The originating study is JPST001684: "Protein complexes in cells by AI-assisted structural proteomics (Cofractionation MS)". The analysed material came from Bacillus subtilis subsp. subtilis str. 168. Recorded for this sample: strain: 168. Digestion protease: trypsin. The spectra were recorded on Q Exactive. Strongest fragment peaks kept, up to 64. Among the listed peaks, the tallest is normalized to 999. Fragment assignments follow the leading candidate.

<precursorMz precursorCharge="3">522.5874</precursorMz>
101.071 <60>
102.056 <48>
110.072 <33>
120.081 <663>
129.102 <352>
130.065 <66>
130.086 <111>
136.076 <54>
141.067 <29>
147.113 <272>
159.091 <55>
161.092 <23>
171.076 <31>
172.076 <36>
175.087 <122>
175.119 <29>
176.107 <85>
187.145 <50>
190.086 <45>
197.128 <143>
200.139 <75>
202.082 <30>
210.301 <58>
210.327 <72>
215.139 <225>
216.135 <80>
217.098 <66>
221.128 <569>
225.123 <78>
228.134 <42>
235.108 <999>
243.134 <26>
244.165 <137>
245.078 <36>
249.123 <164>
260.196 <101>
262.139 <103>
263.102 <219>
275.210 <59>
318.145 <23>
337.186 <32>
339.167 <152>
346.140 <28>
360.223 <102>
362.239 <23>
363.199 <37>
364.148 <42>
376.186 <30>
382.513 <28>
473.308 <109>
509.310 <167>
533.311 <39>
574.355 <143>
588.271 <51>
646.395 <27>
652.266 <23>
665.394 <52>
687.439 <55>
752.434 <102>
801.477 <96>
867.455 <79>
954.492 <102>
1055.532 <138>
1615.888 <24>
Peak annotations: 147.113 is y1 | 275.210 is y2 | 362.239 is y3 | 509.310 is y4 | 665.394 is y6 | 752.434 is y7 | 867.455 is y8 | 954.492 is y9 | 1055.532 is y10 | 263.102 is b2 | 364.148 is b3 | 129.102 is y1-H2O | 130.086 is y1-NH3 | 346.140 is b3-H2O | 235.108 is a2 | 216.135 is int. SK | 221.128 is int. FT-CO | 249.123 is int. FT | 363.199 is int. FSK | 120.081 is imm F
Assignment: DFTFTSDSGVFSKK
Estimated confidence: 0.99
Molecular formula: C71H104N16O24; Theoretical neutral mass: 1564.7409 Da; Error: -0.4 ppm; Bond coverage: 11 of 13; Protein: Uncharacterized protein YbxB (ybxB, P37872); Position in protein: 27-40; Protein's organism: Bacillus subtilis; Measured neutral mass: 1564.740 Da